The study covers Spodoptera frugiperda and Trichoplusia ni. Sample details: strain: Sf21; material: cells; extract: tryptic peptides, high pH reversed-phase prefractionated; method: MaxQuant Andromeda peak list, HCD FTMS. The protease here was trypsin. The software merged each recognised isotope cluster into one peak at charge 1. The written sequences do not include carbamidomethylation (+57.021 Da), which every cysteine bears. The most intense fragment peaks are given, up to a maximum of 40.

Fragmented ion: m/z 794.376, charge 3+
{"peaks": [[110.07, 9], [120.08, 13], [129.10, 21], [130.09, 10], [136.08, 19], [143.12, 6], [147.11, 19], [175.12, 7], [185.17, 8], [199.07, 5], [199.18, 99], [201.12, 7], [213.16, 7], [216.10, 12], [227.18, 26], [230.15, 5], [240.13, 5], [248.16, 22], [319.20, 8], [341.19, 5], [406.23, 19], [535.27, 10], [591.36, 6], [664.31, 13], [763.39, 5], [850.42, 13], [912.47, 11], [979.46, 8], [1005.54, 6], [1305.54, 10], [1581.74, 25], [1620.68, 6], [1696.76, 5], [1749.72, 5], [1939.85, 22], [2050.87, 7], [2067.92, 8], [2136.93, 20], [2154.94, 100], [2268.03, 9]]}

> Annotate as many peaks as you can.
147.11 → y1
248.16 → y2
319.20 → y3
406.23 → y4
535.27 → y5
664.31 → y6
763.39 → y7
850.42 → y8
979.46 → y9
1581.74 → y14
1696.76 → y15
1939.85 → y17
2067.92 → y18
2154.94 → y19
2268.03 → y20
227.18 → b2
129.10 → y1-H2O
130.09 → y1-NH3
230.15 → y2-H2O
2050.87 → y18-NH3
2136.93 → y19-H2O
199.18 → a2
201.12 → internal-IS
216.10 → internal-SQ

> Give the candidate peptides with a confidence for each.
IISQNEDMRDSLESVEESATK, secure, 99%

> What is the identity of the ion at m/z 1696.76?
m/z 1696.76, ion y15, the last 15 residues (DMRDSLESVEESATK), charge 1+.